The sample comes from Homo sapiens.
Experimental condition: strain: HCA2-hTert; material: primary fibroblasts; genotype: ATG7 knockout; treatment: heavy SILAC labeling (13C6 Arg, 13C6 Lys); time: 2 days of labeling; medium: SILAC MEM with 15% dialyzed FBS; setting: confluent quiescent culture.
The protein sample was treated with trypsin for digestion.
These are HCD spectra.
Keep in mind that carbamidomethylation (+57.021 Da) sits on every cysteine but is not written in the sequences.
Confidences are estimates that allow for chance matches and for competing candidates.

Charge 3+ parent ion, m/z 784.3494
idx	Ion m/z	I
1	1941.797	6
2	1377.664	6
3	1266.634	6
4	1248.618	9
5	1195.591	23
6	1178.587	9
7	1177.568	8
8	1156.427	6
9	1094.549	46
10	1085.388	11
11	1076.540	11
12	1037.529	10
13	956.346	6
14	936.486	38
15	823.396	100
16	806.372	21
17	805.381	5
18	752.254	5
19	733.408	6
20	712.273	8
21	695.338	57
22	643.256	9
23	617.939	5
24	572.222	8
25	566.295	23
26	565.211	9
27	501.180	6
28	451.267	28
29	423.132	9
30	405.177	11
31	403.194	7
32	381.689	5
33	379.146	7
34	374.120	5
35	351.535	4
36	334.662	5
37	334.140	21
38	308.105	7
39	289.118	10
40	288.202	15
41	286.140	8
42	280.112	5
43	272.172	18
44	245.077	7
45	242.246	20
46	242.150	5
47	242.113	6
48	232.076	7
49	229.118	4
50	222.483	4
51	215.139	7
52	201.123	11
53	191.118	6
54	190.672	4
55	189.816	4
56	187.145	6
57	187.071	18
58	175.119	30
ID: N[+0.9840]AFACFDEEATGTIQEDYLR
Confidence in the match: 0.90
Modified residues: deamidation on N1
Elemental formula: C101H147N25O38S
Precursor mass error: +8.7 ppm
Cleavages seen: 17 of 19
Observed mass: 2350.026 Da
Fragment matches: 175.119 y1, 187.071 b2, 187.145 internal TI-CO, 215.139 internal TI, 232.076 internal AC, 242.150 internal IQ, 245.077 internal DE, 280.112 internal CF-CO, 288.202 y2, 308.105 internal CF, 334.140 b3, 374.120 internal DEE, 379.146 internal FAC, 403.194 y6-H2O++, 405.177 b4, 423.132 internal CFD, 451.267 y3, 565.211 b5, 566.295 y4, 695.338 y5, 712.273 b6, 805.381 y6-H2O, 806.372 y6-NH3, 823.396 y6, 936.486 y7, 956.346 b8, 1037.529 y8, 1076.540 y9-H2O, 1085.388 b9, 1094.549 y9, 1156.427 b10, 1195.591 y10, 1248.618 y11-H2O, 1266.634 y11, 1377.664 y12-H2O